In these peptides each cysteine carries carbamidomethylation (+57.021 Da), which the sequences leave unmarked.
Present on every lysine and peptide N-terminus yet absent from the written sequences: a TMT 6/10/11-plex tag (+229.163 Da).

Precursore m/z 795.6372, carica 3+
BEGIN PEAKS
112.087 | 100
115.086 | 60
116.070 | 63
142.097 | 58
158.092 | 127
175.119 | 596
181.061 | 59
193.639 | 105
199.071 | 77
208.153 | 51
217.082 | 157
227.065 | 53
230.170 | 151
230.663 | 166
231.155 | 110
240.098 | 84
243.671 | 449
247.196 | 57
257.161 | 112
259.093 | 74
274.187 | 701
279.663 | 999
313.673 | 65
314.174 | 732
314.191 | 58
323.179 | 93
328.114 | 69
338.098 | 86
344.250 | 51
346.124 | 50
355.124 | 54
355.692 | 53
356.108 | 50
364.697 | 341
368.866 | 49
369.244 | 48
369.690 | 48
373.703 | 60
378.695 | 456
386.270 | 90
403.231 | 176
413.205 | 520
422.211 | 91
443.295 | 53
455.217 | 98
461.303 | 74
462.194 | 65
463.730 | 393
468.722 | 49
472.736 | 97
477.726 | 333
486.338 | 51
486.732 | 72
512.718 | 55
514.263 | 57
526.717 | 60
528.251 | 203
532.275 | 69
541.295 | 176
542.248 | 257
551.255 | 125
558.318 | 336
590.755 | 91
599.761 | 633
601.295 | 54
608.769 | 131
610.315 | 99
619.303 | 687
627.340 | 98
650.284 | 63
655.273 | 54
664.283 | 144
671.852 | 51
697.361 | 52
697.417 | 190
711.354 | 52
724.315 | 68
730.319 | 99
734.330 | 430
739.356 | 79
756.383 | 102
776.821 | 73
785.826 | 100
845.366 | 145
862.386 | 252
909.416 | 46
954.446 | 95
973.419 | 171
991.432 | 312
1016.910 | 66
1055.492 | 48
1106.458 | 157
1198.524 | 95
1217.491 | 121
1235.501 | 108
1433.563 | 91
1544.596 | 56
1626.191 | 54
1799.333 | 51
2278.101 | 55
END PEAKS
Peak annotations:
mz,ion
175.119,y1 +R
274.187,y2 +V
403.231,y3 +E
532.275,y4 +E
619.303,y5 +S
734.330,y6 +D
862.386,y7 +Q
991.432,y8 +E
1106.458,y9 +D
1235.501,y10 +E
386.270,b1 +R
193.639,b1++
443.295,b2 +G
558.318,b3 +D
279.663,b3++
158.092,y1-NH3
257.161,y2-NH3
514.263,y4-H2O
601.295,y5-H2O
845.366,y7-NH3
973.419,y8-H2O
1217.491,y10-H2O
1433.563,y12-H3PO4
541.295,b3-NH3
627.340,b4-H3PO4
314.174,b4-H3PO4++
756.383,b5-H3PO4
378.695,b5-H3PO4++
462.194,b6-H3PO4++
526.717,b7-H3PO4++
199.071,internal SE-H2O
217.082,internal SE
259.093,internal EE
328.114,internal SEE-H2O
346.124,internal SEE
112.087,imm. R-NH3
230.170,tag ion
Peptide call: RGDS(ph)ES(ph)EEDEQDSEEVR, almost certain, 99%
Chemical formula: C83[13C]4H140N25[15N]O48P2
Calculated mass: 2383.8893 Da
Error: +0.2 ppm
Matched intensity: 53%
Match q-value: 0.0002
From protein: Splicing factor C9orf78 (C9orf78, Q9NZ63)
Location: 12-28
Organism: Homo sapiens
Order not fixed by the main ion series: S4-E7

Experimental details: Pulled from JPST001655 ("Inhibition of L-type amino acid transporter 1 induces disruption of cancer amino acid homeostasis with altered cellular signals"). Species of origin: Homo sapiens. Proteolysis: trypsin. Measurements were performed with Q Exactive as the instrument.